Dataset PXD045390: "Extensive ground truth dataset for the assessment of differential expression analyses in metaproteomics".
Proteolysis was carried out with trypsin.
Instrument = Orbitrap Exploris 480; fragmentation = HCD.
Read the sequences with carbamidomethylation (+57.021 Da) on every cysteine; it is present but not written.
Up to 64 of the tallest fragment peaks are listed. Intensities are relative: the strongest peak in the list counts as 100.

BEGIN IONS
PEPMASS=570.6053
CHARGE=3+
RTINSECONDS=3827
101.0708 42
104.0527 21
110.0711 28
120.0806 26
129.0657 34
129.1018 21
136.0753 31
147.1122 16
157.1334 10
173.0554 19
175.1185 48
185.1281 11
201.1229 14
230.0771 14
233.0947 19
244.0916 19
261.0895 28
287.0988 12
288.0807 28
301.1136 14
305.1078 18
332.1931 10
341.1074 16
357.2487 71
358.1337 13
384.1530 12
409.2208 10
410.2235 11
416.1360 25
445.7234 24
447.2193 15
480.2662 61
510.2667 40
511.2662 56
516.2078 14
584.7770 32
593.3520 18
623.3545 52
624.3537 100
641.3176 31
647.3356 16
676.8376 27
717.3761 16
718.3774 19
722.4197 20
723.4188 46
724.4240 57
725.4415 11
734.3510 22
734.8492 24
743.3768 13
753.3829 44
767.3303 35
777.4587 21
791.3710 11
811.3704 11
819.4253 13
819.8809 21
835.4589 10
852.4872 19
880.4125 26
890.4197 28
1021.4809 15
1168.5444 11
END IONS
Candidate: AGNDALFMHCLPAHR
Match probability: 99%
Runners-up: none found
Mods: only the fixed ones
Molecular formula: C73H112N24O20S2
Calculated mass: 1708.7926 Da
Mass error: +0.9 ppm
Matched intensity: 39%
Backbone bonds with an ion: 12 of 14
Observed mass: 1708.794 Da
Stretches of unproven order: P12-H14
Peak identities: y4 480.2662 | y1 175.1185 | y6 753.3829 | a2 101.0708 | b2 129.0657 | y9++ 584.7770 | y10++ 641.3176 | imm H 110.0711 | y11++ 676.8376 | imm F 120.0806 | y12++ isotope 734.8492 | y7++ 445.7234 | y12++ 734.3510 | y14++ 819.8809 | imm M 104.0527 | y5 593.3520 | b4-NH3 341.1074 | internal DALF 447.2193 | y8 1021.4809 | internal NDA 301.1136 | b4 358.1337 | internal GND 287.0988 | y13++ 791.3710 | y14-NH3++ 811.3704 | y9 1168.5444 | internal ALF 332.1931
Probably co-isolated: DGDQVITAYR [z=2] - b2 173.0554 | b3 288.0807 | y3 409.2208 | y4 510.2667 | y6 722.4197